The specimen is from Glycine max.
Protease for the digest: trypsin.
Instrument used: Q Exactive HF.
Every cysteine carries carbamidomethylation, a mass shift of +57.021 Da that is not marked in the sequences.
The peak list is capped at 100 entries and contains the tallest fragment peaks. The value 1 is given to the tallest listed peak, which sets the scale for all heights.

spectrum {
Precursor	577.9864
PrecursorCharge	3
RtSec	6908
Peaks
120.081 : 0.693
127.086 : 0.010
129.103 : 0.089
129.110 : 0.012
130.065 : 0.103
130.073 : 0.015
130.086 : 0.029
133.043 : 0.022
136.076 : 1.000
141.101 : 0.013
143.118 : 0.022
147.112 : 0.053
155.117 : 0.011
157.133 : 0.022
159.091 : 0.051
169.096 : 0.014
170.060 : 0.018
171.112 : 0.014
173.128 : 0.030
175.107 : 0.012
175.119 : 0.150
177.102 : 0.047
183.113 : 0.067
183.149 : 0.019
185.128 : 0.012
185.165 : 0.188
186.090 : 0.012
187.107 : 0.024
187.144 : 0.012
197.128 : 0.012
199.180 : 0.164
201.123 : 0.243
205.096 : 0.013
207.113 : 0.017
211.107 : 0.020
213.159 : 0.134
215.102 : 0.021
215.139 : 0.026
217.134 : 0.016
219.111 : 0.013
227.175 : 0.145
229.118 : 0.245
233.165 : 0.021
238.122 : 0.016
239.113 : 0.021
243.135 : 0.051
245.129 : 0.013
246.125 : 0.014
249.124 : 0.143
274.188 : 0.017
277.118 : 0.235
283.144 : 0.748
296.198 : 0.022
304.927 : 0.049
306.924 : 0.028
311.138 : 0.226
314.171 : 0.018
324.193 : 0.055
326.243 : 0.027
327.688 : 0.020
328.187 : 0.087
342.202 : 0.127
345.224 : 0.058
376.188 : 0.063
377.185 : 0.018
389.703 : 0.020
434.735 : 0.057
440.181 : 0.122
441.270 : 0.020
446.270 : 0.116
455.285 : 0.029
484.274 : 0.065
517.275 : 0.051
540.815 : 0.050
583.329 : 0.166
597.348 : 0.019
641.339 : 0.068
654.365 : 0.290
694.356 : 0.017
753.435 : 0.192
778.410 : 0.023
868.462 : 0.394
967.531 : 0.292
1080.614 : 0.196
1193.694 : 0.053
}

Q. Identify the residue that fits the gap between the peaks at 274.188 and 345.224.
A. The residue matching the gap of 71.036 is alanine (A), residue mass 71.037.

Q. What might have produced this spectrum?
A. YFEVILVDVAHTAVR (confidence 99%)

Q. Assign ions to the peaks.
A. 120.081 is imm(F); 136.076 is imm(Y); 143.118 is internal VA-CO; 171.112 is internal VA; 175.119 is y1+; 185.165 is internal VI-CO; 187.107 is internal VD-CO; 199.180 is internal IL-CO; 201.123 is internal EV-CO; 211.107 is internal EV-H2O; 213.159 is internal VI; 215.102 is internal VD; 227.175 is internal IL; 229.118 is internal EV; 239.113 is internal HT; 249.124 is internal FE-CO; 274.188 is y2+; 277.118 is internal FE; 283.144 is a2+; 311.138 is b2+; 314.171 is internal VDV; 324.193 is internal EVI-H2O; 326.243 is internal VIL; 327.688 is y6++; 328.187 is internal LVD; 342.202 is internal EVI; 345.224 is y3+; 376.188 is internal FEV; 434.735 is y8++; 440.181 is b3+; 441.270 is internal ILVD; 446.270 is y4+; 455.285 is internal EVIL; 484.274 is y9++; 540.815 is y10++; 583.329 is y5+; 597.348 is y11++; 654.365 is y6+; 694.356 is b12++; 753.435 is y7+; 868.462 is y8+; 967.531 is y9+; 1080.614 is y10+; 1193.694 is y11+

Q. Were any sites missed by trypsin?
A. Count: 0.

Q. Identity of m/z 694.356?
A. The identity of the m/z 694.356 peak is b12++: the first 12 residues (YFEVILVDVAHT), charge 2+.

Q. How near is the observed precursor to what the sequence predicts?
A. Compared with the calculated m/z (577.9858), the error amounts to +1.0 ppm.

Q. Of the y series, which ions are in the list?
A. y1, y2, y3, y4, y5, y6, y7, y8, y9, y10 and y11.